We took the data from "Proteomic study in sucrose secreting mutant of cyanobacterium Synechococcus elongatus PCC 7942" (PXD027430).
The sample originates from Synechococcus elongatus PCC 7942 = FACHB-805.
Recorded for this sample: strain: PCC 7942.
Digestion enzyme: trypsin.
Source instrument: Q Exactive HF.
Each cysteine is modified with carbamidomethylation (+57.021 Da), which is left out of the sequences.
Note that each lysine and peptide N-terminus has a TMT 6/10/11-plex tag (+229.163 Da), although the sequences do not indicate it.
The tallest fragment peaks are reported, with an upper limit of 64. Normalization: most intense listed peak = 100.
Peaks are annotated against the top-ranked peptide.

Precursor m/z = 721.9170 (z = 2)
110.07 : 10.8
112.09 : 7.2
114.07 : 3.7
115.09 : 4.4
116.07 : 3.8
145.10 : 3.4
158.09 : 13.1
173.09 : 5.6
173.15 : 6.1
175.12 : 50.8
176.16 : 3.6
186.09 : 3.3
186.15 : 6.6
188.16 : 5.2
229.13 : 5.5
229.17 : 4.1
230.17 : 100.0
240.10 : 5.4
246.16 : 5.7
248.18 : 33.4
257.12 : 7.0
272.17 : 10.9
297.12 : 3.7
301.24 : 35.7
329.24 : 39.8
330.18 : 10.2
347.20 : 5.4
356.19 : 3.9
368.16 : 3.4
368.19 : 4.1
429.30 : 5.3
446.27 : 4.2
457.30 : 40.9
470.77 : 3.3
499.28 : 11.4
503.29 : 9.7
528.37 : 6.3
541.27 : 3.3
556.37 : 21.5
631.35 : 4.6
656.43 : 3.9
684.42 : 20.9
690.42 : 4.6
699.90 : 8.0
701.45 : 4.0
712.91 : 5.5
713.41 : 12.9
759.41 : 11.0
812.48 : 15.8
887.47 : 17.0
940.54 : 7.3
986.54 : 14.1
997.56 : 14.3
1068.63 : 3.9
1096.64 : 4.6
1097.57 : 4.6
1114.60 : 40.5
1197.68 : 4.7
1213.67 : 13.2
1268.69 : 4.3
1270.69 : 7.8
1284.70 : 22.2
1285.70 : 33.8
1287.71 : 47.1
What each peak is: Imm-R-NH3 (112.09) | internal TA-CO (145.10) | y_1-NH3 (158.09) | internal TA (173.09) | y_1 (175.12) | internal QG (186.09) | y_2-NH3 (229.13) | intact tag (230.17) | y_2 (246.16) | internal QQ (257.12) | a_1 (301.24) | b_1 (329.24) | y_3-NH3 (330.18) | y_3 (347.20) | internal QVQ (356.19) | a_2 (429.30) | y_4 (446.27) | b_2 (457.30) | y_5 (503.29) | a_3 (528.37) | b_3 (556.37) | y_6 (631.35) | a_4 (656.43) | b_4 (684.42) | precursor-H2O 2+ (712.91) | precursor-NH3 2+ (713.41) | y_7 (759.41) | b_5 (812.48) | y_8 (887.47) | b_6 (940.54) | y_9 (986.54) | b_7 (997.56) | a_8 (1068.63) | b_8 (1096.64) | y_10-NH3 (1097.57) | y_10 (1114.60) | b_9 (1197.68)
Match: VQVQQQGVTAR (near certain, 99%)
Mods: only the fixed ones | Formula: C58[13C]4H108N19[15N]O19 | Error: -0.7 ppm | Bonds covered: 10 of 10 | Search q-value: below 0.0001 | Neutral mass: 1441.819 Da